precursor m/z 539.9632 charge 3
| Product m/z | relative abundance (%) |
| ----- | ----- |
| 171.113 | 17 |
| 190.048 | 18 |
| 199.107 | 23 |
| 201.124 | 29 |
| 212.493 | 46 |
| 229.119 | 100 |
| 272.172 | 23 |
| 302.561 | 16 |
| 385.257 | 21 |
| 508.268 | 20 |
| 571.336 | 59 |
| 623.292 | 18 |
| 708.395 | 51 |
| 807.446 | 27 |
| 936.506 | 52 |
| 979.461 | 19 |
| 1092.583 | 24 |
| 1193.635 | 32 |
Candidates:
#1 IDVPTGVEVHWLPR [0.99]
Mods: none
Calculated monoisotopic mass: 1616.8675 Da
Neutral mass: 1616.868 Da
Order not fixed by the main ion series: I1-D2, V3-P4, T5-V7, E8-V9, P13-R14
Fragment ions: 272.17 = y2 | 385.26 = y3 | 571.34 = y4 | 708.40 = y5 | 936.51 = y7 | 1193.64 = y10 | 229.12 = b2 | 201.12 = a2 | 171.11 = int(PT-CO) | 199.11 = int(PT)

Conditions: The analysed material came from Microbacterium sp. Proteins separated briefly by SDS-PAGE, excised as polyacrylamide bands, trypsin-digested; peptides analysed by nanoLC-MS/MS on a Q Exactive HF with a 180-min gradient. Experimental condition: strain: Viu2A. Protein digestion was performed with trypsin. Instrument used: Q Exactive HF.